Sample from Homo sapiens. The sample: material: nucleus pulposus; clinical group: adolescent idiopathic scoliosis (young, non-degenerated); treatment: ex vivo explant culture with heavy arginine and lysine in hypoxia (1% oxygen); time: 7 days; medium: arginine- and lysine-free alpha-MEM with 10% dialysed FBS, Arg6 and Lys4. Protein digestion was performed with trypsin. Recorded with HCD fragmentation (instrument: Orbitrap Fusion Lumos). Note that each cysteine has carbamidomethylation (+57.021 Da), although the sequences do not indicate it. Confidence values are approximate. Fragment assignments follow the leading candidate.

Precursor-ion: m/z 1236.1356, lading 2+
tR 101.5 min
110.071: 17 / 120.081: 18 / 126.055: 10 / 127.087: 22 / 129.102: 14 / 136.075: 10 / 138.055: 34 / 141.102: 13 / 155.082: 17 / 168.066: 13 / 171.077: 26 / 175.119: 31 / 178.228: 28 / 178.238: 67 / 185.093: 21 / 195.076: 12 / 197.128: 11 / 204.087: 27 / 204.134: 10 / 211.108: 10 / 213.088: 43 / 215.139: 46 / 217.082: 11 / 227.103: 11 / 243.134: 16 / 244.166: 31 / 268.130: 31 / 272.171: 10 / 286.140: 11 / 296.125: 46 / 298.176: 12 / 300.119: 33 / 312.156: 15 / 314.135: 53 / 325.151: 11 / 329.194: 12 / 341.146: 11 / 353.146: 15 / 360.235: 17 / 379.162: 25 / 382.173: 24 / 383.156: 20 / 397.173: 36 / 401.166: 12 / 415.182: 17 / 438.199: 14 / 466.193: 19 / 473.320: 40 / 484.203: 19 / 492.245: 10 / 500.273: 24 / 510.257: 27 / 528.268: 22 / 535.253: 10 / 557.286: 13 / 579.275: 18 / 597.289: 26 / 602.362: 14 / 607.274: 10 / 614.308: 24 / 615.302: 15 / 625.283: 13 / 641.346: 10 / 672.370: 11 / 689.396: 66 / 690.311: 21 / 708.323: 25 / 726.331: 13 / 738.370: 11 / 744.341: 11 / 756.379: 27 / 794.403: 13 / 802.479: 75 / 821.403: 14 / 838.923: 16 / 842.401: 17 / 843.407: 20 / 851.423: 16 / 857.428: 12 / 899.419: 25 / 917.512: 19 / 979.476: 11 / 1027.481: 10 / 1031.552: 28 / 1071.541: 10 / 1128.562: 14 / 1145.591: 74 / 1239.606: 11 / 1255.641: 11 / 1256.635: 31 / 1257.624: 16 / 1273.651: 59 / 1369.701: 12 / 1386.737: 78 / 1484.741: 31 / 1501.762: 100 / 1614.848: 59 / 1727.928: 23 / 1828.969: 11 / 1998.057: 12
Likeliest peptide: no confident match